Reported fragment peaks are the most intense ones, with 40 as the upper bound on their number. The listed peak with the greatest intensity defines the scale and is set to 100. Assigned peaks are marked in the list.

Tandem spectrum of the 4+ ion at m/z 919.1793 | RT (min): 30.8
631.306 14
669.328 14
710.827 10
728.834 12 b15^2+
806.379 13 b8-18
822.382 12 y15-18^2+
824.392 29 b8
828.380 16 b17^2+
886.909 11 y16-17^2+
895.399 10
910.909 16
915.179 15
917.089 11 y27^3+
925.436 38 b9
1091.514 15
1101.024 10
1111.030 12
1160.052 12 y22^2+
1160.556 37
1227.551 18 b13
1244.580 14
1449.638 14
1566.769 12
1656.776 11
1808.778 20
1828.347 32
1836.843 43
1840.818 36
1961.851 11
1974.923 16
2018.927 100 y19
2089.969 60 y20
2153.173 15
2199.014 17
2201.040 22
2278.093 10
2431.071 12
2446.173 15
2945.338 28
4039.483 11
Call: AHQTGETVTGSGTQTQAGATQTVEQDSSHQTGR[Deamidated]TSK, 0.15; alternatively AHQTGETVTGSGTQTQAGATQTVEQ[Deamidated]DSSHQTGRTSK, 0.05; alternatively AHQTGETVTGSGTQTQAGATQTVEQDSSHQ[Deamidated]TGRTSK, 0.05; alternatively AHQTGETVTGSGTQTQAGATQ[Deamidated]TVEQDSSHQTGRTSK, 0.05
Positional isomers that this scan does not fully resolve.
Observed mass: 3672.688 Da

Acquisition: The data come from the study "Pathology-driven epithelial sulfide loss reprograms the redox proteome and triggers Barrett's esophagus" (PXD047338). The sample analysed here came from Homo sapiens. The sample: material: esophageal biopsy. Protease used: trypsin. Which instrument? timsTOF Pro 2.